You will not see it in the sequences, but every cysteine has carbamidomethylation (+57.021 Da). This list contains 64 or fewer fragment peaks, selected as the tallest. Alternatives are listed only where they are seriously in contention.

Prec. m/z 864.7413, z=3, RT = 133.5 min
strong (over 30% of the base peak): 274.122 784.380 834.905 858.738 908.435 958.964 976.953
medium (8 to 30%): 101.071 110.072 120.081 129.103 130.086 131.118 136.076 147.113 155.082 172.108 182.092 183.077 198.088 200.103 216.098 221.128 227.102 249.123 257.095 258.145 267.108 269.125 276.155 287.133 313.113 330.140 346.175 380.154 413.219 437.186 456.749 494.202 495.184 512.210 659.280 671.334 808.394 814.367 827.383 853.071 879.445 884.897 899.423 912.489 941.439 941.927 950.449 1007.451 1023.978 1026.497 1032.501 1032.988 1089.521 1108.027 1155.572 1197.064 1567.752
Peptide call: QASQNFTFTPEWGADLRTEHEK
Confidence: high
Calculated monoisotopic mass: 2591.2041 Da; Backbone bonds with an ion: 14 of 21; Source protein: Asparaginyl-tRNA synthetase (NARS2, Q96I59); Position in protein: 332-353; Protein's organism: Homo sapiens; Observed mass: 2591.202 Da; Residues whose order the peaks leave open: Q1-A2, P10-E11, G13-D15, L16-E19
Peak assignments:
* 101.07 = a1
* 110.07 = immonium H
* 120.08 = immonium F
* 129.10 = y1-H2O
* 130.09 = y1-NH3
* 147.11 = y1
* 172.11 = a2
* 182.09 = b2-H2O
* 183.08 = b2-NH3
* 198.09 = internal-SQ-H2O
* 200.10 = b2
* 216.10 = internal-SQ
* 221.13 = internal-FT-CO
* 227.10 = internal-PE
* 249.12 = internal-FT
* 258.15 = y2-H2O
* 267.11 = internal-EH
* 269.13 = b3-H2O
* 276.16 = y2
* 287.13 = b3
* 330.14 = internal-SQN
* 346.18 = internal-FTP
* 413.22 = y3
* 456.75 = y7^2
* 512.21 = b5-NH3
* 659.28 = b6-NH3
* 671.33 = y11^2
* 784.38 = y13^2
* 834.91 = y14^2
* 858.74 = p-H2O^3
* 899.42 = y15-H2O^2
* 908.44 = y15^2
* 912.49 = y7
* 950.45 = y16-NH3^2
* 958.96 = y16^2
* 1007.45 = b9-H2O
* 1023.98 = y17-NH3^2
* 1032.50 = y17^2
* 1089.52 = y18^2
* 1155.57 = y10
* 1197.06 = y20^2
* 1567.75 = y13

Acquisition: Taxon: Homo sapiens. Experimental condition: material: colorectal tissue, microdissected cells (FFPE); clinical group: adenoma. Digested with trypsin. The peptide ions were fragmented by HCD.